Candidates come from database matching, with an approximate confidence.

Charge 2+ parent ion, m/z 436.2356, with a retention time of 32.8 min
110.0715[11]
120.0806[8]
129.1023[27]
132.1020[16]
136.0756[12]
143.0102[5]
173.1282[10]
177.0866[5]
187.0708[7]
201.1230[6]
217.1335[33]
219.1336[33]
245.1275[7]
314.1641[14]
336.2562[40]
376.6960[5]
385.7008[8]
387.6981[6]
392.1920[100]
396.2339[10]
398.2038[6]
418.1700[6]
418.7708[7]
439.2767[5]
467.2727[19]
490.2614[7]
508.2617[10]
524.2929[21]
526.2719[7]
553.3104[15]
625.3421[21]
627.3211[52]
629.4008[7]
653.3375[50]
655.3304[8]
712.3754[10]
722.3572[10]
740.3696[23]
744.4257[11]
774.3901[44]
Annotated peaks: 132.1020 is y1 +L | 219.1336 is y2 +S | 396.2339 is b4 | 467.2727 is b5 +A | 524.2929 is b6 +G | 653.3375 is b7 +E | 740.3696 is b8 +S | 201.1230 is y2-H2O | 722.3572 is b8-H2O | 439.2767 is a5 | 625.3421 is a7 | 712.3754 is a8
Proposed peptide: RAPAAGESL
Probability: 99%
Not ruled out: none close
Formula: C36H62N12O13
Precursor mass error: +0.8 ppm
Bonds covered: 5 of 8
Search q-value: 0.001
Observed mass: 870.457 Da
Order not fixed by the main ion series: R1-A4

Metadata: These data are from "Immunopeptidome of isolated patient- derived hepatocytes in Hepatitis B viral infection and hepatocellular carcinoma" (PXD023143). Source organism: Homo sapiens. Experimental condition: extract: HLA-I bound peptides (immunoprecipitation). The peptides went into the measurement without being digested by a protease. Instrument = Orbitrap Fusion Lumos; fragmentation = HCD.